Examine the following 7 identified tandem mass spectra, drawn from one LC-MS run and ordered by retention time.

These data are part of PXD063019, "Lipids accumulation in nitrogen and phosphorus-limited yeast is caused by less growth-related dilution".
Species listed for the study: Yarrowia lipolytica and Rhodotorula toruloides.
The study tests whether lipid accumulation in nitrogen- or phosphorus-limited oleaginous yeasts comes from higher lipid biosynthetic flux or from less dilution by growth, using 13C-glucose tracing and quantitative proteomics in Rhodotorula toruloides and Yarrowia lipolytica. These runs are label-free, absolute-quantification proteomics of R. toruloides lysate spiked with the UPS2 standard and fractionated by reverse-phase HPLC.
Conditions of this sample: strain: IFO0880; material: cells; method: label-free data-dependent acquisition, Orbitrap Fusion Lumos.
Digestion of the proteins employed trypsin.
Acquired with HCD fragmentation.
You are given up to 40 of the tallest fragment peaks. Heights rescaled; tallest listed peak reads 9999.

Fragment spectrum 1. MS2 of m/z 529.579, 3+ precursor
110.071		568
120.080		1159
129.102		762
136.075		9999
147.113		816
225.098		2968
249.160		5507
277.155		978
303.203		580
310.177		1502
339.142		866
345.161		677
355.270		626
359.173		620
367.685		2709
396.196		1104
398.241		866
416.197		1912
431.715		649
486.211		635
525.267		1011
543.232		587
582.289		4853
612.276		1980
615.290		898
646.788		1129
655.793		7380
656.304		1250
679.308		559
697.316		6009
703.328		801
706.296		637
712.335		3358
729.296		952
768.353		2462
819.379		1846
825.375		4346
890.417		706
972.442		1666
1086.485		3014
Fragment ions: y1 +K 147.113, y2 +Y 310.177, y4 +SQ 525.267, y5 +G 582.289, y6 +D 697.316, y7 +A 768.353, y8 +G 825.375, y9 +F 972.442, y10 +N 1086.485, y11^2 +H 612.276, y12^2 +S 655.793, y13^2 +L 712.335, b2 +YL 277.155, b5 +SHN 615.290, b7 +FG 819.379, b8 +A 890.417, y1-H2O 129.102, y6-H2O 679.308, y12-H2O^2 646.788, y13-H2O^2 703.328, a2 249.160, internal SH 225.098, internal SHN 339.142, internal SHNF 486.211, imm H 110.071, imm F 120.080, imm Y 136.075
Proposed sequence: YLSHNFGADGSQYK (confidence 0.99)
Stretches of unproven order: S11-Q12

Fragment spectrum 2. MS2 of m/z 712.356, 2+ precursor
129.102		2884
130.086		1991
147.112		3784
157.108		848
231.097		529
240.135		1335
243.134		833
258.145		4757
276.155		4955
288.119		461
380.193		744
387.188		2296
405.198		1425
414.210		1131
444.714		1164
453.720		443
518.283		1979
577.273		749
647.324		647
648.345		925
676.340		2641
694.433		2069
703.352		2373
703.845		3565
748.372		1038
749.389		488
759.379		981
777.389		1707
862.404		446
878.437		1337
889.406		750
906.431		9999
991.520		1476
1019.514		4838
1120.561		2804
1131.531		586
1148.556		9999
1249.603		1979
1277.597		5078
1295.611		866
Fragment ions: y1 +K 147.112, y2 +E 276.155, y3 +E 405.198, y4 +L 518.283, y5 +E 647.324, y6 +T 748.372, b3 +RQE 414.210, b4 +Y 577.273, b5 +V 676.340, b6 +T 777.389, b7 +E 906.431, b7^2 453.720, b8 +L 1019.514, b9 +E 1148.556, b10 +E 1277.597, y1-H2O 129.102, y1-NH3 130.086, y2-H2O 258.145, y3-H2O 387.188, y10-H2O 1249.603, b6-H2O 759.379, b6-H2O^2 380.193, b7-NH3 889.406, b7-H2O^2 444.714, b9-NH3 1131.531, a5 648.345, a6 749.389, a7 878.437, a8 991.520, a9 1120.561, prec-H2O^2 703.352, prec-NH3^2 703.845, internal TE 231.097, internal EL 243.134
Proposed sequence: RQEYVTELEEK (confidence 0.99)
Stretches of unproven order: R1-E3

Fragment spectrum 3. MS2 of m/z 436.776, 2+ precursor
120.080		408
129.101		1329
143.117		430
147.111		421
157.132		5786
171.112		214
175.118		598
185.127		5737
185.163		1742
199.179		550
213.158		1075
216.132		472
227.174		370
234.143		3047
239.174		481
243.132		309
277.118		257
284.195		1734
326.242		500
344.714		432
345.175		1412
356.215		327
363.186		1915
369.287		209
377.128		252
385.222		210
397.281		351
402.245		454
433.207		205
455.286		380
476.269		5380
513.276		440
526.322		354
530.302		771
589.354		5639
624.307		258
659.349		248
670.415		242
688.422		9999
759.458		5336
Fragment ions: y1 +K 147.111, y2 +S 234.143, y3 +E 363.186, y4 +I 476.269, y5 +I 589.354, y6 +V 688.422, y6^2 344.714, y7 +A 759.458, b2 +LA 185.127, b3 +V 284.195, b4 +I 397.281, y1-H2O 129.101, y2-H2O 216.132, y3-H2O 345.175, y6-H2O 670.415, a2 157.132, a4 369.287, internal AV-CO 143.117, internal AV 171.112, internal VI-CO 185.163, internal II-CO 199.179, internal VI 213.158, internal II 227.174, internal IE 243.132, internal VII 326.242, internal IIE 356.215, internal VIIE 455.286
Proposed sequence: LAVIIESK (confidence 0.99)
Stretches of unproven order: none

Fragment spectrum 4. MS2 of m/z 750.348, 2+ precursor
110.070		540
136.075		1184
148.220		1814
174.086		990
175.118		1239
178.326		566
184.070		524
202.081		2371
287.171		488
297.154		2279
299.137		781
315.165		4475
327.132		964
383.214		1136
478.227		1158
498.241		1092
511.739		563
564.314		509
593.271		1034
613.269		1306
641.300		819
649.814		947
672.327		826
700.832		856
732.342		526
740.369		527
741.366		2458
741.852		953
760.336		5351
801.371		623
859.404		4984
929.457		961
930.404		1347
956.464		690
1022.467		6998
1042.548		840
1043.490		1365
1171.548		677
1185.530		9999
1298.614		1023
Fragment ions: y1 +R 175.118, y3 +AH 383.214, y4 +D 498.241, y5 +D 613.269, y6 +F 760.336, y7 +V 859.404, y8 +Y 1022.467, y8^2 511.739, y9 +Y 1185.530, y9^2 593.271, y10 +I 1298.614, y10^2 649.814, b2 +NS 202.081, b3 +I 315.165, b4 +Y 478.227, b5 +Y 641.300, b6 +V 740.369, b2-H2O 184.070, b3-H2O 297.154, a2 174.086, a3 287.171, internal YY-CO 299.137, internal YY 327.132, imm H 110.070, imm Y 136.075
Proposed sequence: NSIYYVFDDAHR (confidence 0.99)
Stretches of unproven order: N1-S2, A10-H11

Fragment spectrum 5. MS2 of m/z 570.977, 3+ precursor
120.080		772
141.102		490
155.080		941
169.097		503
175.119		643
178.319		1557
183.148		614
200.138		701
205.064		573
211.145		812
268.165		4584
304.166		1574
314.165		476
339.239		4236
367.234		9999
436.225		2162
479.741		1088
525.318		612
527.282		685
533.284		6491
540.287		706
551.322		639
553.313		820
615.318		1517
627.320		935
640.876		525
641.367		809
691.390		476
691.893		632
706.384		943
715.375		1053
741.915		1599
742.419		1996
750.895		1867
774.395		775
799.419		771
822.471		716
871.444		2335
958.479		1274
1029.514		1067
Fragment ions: y1 +R 175.119, y2 +E 304.166, y4 +HV 540.287, y5 +S 627.320, y5^2 314.165, y6 +F 774.395, y7 +P 871.444, y7^2 436.225, y8 +S 958.479, y8^2 479.741, y9 +A 1029.514, y11^2 +SL 615.318, y13^2 +SL 715.375, y14^2 +A 750.895, y15^2 +P 799.419, y15^3 533.284, b2 +LP 211.145, b6-H2O 551.322, b9-H2O 822.471, a2 183.148, imm F 120.080
Proposed sequence: LPASLSLASPFSHVER (confidence 0.99)
Stretches of unproven order: S4-L5, S6-L7, H13-V14

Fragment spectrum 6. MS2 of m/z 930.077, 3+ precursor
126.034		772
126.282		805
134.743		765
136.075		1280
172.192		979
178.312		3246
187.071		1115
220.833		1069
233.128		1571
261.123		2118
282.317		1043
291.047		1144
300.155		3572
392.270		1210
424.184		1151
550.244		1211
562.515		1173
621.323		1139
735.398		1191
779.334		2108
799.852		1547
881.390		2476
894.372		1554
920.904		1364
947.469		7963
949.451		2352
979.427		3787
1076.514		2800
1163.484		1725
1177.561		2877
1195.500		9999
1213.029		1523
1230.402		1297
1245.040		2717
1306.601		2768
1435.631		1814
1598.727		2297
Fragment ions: y9 949.451, y15^2 779.334, y17^2 +TE 894.372, y19^2 +GL 979.427, y22^2 +GC(+125.05)F 1195.500, y23^2 +V 1245.040, b2 +GE 187.071, b3 +L 300.155
Proposed sequence: GELVGC(+125.05)FGLTEPDHGSDPAGM(+15.99)TTEAR (confidence 0.90)
Stretches of unproven order: G1-E2, G5-F7, G8-L9, T10-E11, P12-D17, P18-R26

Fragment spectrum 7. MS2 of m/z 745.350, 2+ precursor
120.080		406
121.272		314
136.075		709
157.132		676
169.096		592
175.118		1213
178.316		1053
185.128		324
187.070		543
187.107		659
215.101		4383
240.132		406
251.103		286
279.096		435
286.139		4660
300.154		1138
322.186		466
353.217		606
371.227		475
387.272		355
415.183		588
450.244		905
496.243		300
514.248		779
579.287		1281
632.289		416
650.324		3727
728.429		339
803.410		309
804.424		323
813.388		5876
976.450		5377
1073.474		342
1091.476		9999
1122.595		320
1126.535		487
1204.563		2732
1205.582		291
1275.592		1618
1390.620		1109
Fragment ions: y1 +R 175.118, y2 +F 322.186, y3 +Q 450.244, y4 +E 579.287, y5 +A 650.324, y6 +Y 813.388, y7 +Y 976.450, y8 +D 1091.476, y9 +L 1204.563, y10 +A 1275.592, y11 +D 1390.620, b2 +VD 215.101, b3 +A 286.139, b5 +LD 514.248, y8-H2O 1073.474, b5-H2O 496.243, a2 187.107, internal AL-CO 157.132, internal AL 185.128, internal DA 187.070, internal DY-CO 251.103, internal DY 279.096, internal DAL 300.154, internal DALD 415.183, imm F 120.080, imm Y 136.075
Proposed sequence: VDALDYYAEQFR (confidence 0.99)
Stretches of unproven order: none